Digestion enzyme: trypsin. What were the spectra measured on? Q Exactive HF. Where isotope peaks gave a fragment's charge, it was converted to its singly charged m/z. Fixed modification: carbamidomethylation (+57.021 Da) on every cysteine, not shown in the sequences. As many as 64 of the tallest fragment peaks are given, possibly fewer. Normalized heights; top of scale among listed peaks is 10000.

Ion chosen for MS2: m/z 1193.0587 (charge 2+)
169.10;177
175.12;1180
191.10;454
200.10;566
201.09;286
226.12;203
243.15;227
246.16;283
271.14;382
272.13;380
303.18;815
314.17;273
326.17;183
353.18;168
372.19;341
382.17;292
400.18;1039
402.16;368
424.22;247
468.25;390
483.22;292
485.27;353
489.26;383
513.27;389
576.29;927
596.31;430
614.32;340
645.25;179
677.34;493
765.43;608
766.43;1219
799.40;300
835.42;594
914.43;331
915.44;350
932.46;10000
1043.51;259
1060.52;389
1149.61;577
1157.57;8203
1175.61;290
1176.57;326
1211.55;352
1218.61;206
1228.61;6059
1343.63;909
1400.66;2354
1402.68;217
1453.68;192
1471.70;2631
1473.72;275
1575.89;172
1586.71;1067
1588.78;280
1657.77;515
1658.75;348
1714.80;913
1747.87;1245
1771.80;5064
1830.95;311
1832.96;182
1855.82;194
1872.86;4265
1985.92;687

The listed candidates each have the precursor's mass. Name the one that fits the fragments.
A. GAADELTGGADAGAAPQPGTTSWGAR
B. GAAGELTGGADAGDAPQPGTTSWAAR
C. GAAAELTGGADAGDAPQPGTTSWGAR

Select C (GAAAELTGGADAGDAPQPGTTSWGAR). Count the b and y ions that match: 13 for A, 3 for B and 28 for C.

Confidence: almost certain
Marked peaks:
* 175.12 = y1
* 246.16 = y2
* 303.18 = y3
* 489.26 = y4
* 576.29 = y5
* 677.34 = y6
* 835.42 = y8
* 932.46 = y9
* 1060.52 = y10
* 1157.57 = y11
* 1228.61 = y12
* 1343.63 = y13
* 1400.66 = y14
* 1471.70 = y15
* 1586.71 = y16
* 1657.77 = y17
* 1714.80 = y18
* 1771.80 = y19
* 1872.86 = y20
* 1985.92 = y21
* 200.10 = b3
* 271.14 = b4
* 400.18 = b5
* 513.27 = b6
* 614.32 = b7
* 799.40 = b10
* 914.43 = b11
* 1453.68 = b17
* 915.44 = y9-NH3
* 1043.51 = y10-NH3
* 1855.82 = y20-NH3
* 382.17 = b5-H2O
* 596.31 = b7-H2O
* 243.15 = a4
* 372.19 = a5
* 485.27 = a6
* 169.10 = int(AP)
* 201.09 = int(AE)
* 226.12 = int(PQ)
* 272.13 = int(AAE)
* 314.17 = int(AEL)